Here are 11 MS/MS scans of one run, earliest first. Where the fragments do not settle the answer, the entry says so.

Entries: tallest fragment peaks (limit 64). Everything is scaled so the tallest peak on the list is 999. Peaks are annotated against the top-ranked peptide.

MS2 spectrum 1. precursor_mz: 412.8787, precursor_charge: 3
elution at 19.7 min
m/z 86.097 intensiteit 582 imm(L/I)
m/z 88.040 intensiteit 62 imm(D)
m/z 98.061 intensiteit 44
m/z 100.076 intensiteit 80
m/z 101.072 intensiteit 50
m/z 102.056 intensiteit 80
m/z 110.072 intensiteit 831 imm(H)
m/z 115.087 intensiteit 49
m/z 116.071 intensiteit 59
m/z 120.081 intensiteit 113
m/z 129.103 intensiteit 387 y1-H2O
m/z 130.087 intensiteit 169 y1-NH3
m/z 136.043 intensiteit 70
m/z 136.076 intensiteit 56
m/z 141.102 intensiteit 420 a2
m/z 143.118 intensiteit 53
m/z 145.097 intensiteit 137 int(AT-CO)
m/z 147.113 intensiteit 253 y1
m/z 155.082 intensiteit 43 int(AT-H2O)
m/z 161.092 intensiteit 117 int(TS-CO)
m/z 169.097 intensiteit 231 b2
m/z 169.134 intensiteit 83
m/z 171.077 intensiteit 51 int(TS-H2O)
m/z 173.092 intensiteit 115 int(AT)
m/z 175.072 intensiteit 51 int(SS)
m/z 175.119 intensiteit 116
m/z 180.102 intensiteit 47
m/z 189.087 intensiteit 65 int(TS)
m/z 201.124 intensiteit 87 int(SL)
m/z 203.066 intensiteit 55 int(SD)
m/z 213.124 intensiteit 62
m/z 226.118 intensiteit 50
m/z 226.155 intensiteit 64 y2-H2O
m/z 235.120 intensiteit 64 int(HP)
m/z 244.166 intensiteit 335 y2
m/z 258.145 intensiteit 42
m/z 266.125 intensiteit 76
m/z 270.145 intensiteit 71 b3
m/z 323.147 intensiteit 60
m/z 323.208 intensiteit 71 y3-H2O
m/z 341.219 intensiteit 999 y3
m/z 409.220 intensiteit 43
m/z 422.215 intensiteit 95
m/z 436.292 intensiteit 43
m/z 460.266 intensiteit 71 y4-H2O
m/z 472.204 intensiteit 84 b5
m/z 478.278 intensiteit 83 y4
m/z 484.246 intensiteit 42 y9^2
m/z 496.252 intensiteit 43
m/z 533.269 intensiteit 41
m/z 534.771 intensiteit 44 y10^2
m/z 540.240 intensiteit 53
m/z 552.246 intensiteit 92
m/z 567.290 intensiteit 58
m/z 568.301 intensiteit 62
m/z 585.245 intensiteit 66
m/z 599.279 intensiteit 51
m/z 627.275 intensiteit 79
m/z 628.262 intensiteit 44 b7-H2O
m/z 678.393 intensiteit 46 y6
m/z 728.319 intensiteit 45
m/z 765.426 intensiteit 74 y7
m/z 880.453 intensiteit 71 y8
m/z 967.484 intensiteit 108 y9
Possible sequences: {"PATSDSSLHPPK": 0.90}
PTMs: none
Monoisotopic mass: 1235.6146 Da
Residues whose order the peaks leave open: P1-A2, S7-L8

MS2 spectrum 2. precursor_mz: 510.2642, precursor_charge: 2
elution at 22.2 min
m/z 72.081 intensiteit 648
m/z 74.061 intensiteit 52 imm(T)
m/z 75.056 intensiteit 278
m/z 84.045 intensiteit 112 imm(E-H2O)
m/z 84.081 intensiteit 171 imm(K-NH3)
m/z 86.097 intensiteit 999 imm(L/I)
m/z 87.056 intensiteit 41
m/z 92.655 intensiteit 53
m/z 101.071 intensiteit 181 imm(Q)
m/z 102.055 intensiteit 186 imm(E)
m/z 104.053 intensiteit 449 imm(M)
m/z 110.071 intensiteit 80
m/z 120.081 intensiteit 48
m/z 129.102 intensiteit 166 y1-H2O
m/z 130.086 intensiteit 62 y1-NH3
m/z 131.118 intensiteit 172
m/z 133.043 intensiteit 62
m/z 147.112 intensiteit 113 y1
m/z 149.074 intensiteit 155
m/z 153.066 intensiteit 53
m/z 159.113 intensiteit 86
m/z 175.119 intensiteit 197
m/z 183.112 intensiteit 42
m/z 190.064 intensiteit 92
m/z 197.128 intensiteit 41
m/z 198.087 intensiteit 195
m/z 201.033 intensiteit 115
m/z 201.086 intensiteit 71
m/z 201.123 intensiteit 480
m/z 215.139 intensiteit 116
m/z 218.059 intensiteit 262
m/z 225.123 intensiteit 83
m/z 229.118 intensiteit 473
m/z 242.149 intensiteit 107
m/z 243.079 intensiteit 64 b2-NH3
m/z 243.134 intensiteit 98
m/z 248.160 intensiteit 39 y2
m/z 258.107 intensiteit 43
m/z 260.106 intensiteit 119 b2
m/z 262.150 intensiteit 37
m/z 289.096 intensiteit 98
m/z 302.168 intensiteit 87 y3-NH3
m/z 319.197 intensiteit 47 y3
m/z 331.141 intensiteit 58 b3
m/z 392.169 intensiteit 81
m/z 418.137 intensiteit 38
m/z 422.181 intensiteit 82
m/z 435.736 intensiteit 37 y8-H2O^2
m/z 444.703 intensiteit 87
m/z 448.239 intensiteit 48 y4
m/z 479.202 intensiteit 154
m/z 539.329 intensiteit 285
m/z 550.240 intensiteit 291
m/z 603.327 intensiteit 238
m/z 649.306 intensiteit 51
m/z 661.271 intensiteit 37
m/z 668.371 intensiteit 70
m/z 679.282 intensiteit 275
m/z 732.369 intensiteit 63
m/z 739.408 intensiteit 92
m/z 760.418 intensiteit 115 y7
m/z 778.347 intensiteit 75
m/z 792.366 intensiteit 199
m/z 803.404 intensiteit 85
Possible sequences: {"MQAIQEATK": 0.80}

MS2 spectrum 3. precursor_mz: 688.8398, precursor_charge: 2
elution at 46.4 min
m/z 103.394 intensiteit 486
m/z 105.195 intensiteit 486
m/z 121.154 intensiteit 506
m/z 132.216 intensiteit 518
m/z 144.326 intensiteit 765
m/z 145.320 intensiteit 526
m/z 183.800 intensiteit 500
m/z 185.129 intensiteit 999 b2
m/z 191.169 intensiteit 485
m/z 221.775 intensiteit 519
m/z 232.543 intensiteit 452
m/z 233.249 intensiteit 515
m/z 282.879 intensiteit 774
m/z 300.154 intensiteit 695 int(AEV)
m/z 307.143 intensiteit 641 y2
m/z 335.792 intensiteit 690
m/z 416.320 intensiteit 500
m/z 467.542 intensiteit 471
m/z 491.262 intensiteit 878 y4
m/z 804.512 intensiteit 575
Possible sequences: {"LAEVAETGDALC(+57.02)K": 0.50}

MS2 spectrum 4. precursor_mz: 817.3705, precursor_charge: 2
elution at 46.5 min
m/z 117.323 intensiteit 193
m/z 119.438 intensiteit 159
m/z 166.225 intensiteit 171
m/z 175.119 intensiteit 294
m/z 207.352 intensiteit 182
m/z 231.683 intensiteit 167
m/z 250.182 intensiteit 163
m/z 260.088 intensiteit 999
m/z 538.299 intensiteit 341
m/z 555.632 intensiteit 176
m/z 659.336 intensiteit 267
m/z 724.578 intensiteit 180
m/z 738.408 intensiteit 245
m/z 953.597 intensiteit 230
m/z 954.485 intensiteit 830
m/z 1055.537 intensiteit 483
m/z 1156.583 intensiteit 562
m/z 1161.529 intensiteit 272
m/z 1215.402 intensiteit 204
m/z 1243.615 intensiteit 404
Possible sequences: none found

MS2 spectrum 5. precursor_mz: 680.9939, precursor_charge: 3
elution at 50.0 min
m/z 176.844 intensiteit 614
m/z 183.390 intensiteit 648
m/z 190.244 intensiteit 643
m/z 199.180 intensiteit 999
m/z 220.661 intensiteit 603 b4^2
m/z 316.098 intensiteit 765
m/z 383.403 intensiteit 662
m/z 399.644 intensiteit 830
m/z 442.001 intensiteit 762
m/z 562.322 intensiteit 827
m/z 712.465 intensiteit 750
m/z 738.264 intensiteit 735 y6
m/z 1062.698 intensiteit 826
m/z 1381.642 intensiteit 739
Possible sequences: {"VVLKNYQEMVVEGC(+57.02)GC(+57.02)R": 0.50}

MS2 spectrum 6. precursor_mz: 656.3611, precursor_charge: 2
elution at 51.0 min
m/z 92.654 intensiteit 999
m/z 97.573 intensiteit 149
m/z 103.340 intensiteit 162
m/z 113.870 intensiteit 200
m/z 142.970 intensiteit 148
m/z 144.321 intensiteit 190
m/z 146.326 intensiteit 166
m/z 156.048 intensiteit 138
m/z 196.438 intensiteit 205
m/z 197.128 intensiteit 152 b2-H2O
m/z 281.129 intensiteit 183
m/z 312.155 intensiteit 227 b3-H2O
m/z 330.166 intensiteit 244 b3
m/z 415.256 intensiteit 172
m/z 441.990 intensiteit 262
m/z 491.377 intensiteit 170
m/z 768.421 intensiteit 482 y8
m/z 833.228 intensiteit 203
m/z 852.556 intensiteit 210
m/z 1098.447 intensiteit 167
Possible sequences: {"ITDITPAPEGGLK": 0.60}

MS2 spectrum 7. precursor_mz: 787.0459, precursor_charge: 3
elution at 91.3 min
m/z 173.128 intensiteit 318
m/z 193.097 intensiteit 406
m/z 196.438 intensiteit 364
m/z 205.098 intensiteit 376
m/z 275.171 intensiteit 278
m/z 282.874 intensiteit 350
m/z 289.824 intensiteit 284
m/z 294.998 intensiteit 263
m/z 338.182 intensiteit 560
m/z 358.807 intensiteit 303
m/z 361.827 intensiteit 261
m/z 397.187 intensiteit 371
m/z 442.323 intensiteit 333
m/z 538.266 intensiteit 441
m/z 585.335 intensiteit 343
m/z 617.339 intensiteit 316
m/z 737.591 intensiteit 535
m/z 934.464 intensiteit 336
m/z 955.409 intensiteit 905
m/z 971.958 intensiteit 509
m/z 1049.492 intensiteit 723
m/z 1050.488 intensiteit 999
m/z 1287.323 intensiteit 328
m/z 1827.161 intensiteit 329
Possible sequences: no confident match

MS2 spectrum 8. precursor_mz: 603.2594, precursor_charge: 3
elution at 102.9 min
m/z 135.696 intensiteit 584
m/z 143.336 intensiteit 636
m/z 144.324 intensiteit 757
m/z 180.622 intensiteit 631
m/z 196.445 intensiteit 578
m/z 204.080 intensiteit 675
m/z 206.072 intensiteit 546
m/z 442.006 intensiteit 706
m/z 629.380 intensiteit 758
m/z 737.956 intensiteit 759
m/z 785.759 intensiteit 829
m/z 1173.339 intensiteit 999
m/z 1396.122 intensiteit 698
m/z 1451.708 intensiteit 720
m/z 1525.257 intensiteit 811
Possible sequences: no peptide assigned

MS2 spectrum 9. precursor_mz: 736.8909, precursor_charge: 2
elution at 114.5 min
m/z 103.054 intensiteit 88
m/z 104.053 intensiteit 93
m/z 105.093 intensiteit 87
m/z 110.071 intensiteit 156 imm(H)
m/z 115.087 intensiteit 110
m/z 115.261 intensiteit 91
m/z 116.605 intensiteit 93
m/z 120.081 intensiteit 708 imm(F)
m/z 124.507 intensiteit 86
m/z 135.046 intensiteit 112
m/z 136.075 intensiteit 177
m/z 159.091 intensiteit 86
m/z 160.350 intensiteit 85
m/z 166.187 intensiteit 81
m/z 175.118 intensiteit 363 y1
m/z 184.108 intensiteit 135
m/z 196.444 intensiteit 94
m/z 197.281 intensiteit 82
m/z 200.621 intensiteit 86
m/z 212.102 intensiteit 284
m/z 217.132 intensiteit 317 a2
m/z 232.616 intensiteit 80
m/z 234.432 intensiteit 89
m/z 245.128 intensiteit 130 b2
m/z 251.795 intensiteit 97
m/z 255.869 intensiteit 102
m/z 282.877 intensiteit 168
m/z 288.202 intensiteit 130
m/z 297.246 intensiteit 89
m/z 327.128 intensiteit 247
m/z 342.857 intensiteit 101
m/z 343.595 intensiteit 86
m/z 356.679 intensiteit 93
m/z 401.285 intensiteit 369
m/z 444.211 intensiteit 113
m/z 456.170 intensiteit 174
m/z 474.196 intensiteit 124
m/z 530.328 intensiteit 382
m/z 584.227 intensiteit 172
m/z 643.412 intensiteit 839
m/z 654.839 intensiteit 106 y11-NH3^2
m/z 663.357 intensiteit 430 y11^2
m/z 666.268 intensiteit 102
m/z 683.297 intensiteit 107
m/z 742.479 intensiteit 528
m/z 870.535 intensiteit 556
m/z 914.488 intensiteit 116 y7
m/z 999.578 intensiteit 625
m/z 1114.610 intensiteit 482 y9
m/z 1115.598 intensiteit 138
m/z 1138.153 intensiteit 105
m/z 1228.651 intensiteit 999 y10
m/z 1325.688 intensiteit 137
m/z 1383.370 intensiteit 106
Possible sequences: {"FPNLSQFKAHQR": 0.80}

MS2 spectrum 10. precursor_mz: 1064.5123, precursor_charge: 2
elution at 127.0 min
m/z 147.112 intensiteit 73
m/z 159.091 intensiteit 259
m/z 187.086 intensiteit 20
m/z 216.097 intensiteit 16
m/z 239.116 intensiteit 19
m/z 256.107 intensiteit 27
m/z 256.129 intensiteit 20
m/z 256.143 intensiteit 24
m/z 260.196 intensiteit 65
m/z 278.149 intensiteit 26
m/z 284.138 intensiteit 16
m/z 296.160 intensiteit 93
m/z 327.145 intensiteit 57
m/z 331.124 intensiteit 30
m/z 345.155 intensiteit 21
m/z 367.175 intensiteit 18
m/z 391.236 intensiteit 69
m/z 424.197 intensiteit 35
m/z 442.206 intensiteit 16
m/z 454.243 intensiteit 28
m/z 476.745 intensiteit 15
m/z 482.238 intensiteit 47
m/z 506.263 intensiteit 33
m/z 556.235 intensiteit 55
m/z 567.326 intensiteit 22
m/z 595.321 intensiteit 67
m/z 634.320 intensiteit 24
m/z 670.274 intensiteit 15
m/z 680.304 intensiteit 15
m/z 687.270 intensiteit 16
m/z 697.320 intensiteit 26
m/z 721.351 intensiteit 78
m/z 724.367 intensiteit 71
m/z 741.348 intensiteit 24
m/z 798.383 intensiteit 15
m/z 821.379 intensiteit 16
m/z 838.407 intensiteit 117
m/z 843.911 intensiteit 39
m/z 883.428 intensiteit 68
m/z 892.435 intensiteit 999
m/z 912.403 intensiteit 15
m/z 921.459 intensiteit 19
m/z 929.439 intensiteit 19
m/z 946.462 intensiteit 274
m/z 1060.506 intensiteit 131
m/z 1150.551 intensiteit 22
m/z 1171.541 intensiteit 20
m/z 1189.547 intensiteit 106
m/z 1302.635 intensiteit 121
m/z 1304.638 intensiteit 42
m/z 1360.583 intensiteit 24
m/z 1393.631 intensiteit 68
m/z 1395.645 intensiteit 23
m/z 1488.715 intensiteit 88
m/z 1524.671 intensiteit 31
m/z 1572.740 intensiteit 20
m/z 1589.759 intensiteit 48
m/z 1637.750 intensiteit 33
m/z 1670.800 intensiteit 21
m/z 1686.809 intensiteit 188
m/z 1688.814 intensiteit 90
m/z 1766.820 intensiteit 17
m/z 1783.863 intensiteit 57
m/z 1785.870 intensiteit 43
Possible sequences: unassigned

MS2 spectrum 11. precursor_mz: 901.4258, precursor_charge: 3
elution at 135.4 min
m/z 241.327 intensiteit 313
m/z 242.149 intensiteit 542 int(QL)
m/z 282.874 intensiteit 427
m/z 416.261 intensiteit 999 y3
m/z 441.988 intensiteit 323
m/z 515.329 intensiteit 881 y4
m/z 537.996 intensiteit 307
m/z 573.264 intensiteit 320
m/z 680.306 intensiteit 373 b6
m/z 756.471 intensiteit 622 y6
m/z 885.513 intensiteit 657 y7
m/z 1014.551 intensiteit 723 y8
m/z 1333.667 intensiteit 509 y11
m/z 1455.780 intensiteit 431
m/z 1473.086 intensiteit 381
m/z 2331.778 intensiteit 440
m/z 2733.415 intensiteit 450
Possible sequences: {"YGM(+15.99)QLAGYQNQVGMMEEQLVQLR": 0.90}
PTMs: oxidation on M3
Monoisotopic mass: 2701.2662 Da
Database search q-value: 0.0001
Organism: Sparus aurata
Residues whose order the peaks leave open: Y1-A6, G7-V12, G13-M15, Q18-L19, Q21-R23

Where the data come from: Sample: Sparus aurata. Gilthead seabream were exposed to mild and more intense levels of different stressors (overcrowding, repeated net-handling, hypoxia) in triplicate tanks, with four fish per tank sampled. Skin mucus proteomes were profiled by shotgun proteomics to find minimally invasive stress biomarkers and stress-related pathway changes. Recorded for this sample: material: skin mucus; treatment: hypoxia. The enzyme used for digestion was trypsin. Recorded on Q Exactive.